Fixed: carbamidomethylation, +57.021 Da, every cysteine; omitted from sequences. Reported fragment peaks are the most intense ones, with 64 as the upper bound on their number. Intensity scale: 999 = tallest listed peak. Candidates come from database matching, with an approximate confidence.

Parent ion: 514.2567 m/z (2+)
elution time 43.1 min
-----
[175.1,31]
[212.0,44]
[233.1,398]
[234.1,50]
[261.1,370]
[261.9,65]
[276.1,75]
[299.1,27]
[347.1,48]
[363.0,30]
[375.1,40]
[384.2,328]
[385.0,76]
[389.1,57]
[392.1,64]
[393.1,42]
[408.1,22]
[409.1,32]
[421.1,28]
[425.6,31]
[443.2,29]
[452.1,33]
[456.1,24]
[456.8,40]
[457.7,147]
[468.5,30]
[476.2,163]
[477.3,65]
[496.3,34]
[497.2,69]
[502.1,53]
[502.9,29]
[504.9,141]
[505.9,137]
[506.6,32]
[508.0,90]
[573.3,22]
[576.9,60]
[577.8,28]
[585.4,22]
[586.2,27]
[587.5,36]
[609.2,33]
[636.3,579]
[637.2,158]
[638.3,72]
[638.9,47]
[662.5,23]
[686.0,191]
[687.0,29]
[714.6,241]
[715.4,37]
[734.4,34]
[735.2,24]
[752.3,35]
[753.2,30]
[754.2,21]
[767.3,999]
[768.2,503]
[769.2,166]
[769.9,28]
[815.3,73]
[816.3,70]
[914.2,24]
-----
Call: LFMCSITR
Estimated probability: 0.99
Mods: only the fixed ones | Monoisotopic mass: 1026.4991 Da | Explained intensity: 60% | Observed mass: 1026.499 Da | Order not fixed by the main ion series: none
Ions assigned: 175.1 = y1 +R | 276.1 = y2 +T | 389.1 = y3 +I | 476.2 = y4 +S | 636.3 = y5 +C | 767.3 = y6 +M | 384.2 = y6++ | 457.7 = y7++ +F | 261.1 = b2 +LF | 392.1 = b3 +M | 752.3 = b6 +CSI | 233.1 = a2 | 477.3 = y4 iso1 | 637.2 = y5 iso1 | 768.2 = y6 iso1

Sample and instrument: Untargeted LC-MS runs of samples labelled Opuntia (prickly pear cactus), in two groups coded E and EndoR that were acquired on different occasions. The protease here was trypsin. Fragmentation mode: CID. Fragment m/z values are accurate only to about 0.5.